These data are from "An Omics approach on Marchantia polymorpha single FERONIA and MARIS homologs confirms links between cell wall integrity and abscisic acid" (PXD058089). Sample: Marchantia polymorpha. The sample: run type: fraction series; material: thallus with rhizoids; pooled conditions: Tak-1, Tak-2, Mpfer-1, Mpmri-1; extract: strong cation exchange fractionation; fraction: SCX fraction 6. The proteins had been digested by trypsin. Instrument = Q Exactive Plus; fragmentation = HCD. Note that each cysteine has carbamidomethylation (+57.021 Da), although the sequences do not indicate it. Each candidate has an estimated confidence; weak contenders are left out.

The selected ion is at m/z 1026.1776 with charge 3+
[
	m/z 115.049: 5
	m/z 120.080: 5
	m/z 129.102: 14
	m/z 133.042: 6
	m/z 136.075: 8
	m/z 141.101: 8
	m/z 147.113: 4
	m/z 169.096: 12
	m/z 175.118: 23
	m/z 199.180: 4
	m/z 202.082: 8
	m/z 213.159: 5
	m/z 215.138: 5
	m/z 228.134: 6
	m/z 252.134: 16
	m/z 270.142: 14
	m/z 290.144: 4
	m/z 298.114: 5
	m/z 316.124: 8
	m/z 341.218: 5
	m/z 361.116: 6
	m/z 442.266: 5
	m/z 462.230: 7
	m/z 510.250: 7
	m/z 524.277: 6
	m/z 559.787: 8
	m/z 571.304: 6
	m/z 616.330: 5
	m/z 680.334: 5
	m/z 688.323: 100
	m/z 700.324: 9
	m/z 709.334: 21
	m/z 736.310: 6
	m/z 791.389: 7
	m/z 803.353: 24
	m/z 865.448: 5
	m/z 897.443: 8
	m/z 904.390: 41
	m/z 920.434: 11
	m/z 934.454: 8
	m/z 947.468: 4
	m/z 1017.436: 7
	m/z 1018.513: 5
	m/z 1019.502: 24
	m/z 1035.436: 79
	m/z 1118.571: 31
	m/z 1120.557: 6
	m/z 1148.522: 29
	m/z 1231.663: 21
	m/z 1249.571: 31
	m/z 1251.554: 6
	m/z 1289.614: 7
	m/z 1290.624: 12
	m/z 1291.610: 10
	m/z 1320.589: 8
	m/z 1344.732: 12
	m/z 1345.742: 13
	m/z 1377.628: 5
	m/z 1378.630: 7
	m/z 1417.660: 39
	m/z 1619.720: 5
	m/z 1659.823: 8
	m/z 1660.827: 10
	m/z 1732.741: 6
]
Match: ALKEEGYEVVLINSNPATIMTDPETADR
Posterior probability: 99%
Mods: none | Calculated mass: 3075.5070 Da | Precursor error: +1.3 ppm | Explained intensity: 79% | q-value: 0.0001 | Observed mass: 3075.511 Da
Ions assigned: 688.323 y6, 1035.436 y9, 904.390 y8, 1417.660 y13, 1249.571 y11, 1118.571 b10, 1148.522 y10, 803.353 y7, 1019.502 b9, 175.118 y1, 709.334 y13(2+), 1231.663 b11, 252.134 int(PAT-H2O), 270.142 int(PAT), 1345.742 b12 isotope, 169.096 int(PA), 1344.732 b12, 920.434 b8, 700.324 y13-H2O(2+), 316.124 int(NSN), 136.075 Y immonium, 202.082 int(NS), 141.101 int(PA-CO), 1320.589 y12, 559.787 b10(2+), 1017.436 y9-H2O, 510.250 b9(2+), 791.389 b7, 462.230 y4, 571.304 b5, 228.134 int(IN), 215.138 int(TI), 442.266 b4, 298.114 int(NSN-H2O), 616.330 b11(2+), 341.218 int(LIN), 213.159 int(VL), 290.144 y2